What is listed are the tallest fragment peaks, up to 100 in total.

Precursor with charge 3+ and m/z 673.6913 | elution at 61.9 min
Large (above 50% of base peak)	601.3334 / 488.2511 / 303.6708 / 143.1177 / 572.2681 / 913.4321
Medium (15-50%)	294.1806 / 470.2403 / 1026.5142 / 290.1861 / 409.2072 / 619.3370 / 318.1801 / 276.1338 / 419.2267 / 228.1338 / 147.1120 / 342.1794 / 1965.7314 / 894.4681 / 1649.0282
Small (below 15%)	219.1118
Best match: (cam)-IFTSIFQVINNIYDFK
Confidence: likely, 75%
Observed mass: 2018.052 Da
Annotation:
| m/z | ion |
|---|---|
| 143.1177 | a1 |
| 147.1120 | y1 |
| 228.1338 | int. QV |
| 276.1338 | int. FQ |
| 290.1861 | a2 |
| 294.1806 | y2 |
| 318.1801 | b2 |
| 409.2072 | y3 |
| 419.2267 | b3 |
| 488.2511 | b4-H2O |
| 572.2681 | y4 |
| 601.3334 | b5-H2O |
| 619.3370 | b5 |
| 894.4681 | b7 |
| 913.4321 | y7 |
| 1026.5142 | y8 |

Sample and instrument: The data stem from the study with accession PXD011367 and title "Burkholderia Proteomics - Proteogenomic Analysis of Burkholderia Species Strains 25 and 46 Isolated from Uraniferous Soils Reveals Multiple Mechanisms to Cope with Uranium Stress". Material from Burkholderia sp. H5.7(2011) was analysed. Experimental condition: strain: SRS-46; genome: SAMN08567954; material: cells; treatment: uranyl nitrate; dose: 1000 µM uranium; time: 1 day; medium: 4 M medium with 0.04% yeast extract. Proteolysis was carried out with trypsin. Data were collected on Q Exactive.